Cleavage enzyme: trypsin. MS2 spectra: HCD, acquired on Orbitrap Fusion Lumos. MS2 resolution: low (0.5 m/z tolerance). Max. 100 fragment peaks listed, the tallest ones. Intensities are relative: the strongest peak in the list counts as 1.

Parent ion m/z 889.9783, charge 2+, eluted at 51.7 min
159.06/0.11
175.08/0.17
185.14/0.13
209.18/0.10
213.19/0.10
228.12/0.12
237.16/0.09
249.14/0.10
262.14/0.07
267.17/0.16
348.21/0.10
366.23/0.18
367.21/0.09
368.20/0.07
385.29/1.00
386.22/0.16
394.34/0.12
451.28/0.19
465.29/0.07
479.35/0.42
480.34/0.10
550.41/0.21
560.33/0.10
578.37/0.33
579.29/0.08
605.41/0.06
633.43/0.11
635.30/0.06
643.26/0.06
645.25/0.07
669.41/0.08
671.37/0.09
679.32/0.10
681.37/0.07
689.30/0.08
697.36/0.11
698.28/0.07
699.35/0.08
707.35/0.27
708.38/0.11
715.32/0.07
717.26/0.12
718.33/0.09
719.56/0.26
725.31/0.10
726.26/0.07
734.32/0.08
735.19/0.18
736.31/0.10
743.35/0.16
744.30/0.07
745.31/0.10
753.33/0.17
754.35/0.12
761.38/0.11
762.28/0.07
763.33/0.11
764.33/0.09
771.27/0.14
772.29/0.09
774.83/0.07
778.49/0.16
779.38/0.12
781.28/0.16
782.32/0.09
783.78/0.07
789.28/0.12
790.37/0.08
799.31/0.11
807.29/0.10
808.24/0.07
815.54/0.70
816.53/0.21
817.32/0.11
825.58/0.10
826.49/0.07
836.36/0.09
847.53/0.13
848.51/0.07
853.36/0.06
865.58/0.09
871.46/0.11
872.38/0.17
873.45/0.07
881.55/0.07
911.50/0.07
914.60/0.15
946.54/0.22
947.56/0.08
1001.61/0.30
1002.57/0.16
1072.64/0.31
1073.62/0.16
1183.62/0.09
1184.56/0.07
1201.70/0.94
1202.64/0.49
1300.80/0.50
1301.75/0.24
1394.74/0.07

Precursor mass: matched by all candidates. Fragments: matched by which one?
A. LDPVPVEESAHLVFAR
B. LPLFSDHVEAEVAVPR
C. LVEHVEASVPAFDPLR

Result: C, LVEHVEASVPAFDPLR. The number of matched b and y ions is 2 for A, 3 for B and 19 for C.

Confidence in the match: confident, 99%
Labelled peaks:
175.08 → y1
185.14 → a2
213.19 → b2
385.29 → y3
386.22 → y3 isotope
451.28 → a4
479.35 → b4
480.34 → b4 isotope
550.41 → a5
560.33 → b5-H2O
578.37 → b5
579.29 → b5 isotope
707.35 → b6
708.38 → b6 isotope
719.56 → y13 2+
778.49 → b7
815.54 → y7
816.53 → y7 isotope
847.53 → b8-H2O
865.58 → b8
914.60 → y8
946.54 → b9-H2O
947.56 → b9-H2O isotope
1001.61 → y9
1002.57 → y9 isotope
1072.64 → y10
1073.62 → y10 isotope
1183.62 → y11-H2O
1201.70 → y11
1202.64 → y11 isotope
1300.80 → y12
1301.75 → y12 isotope
1394.74 → b13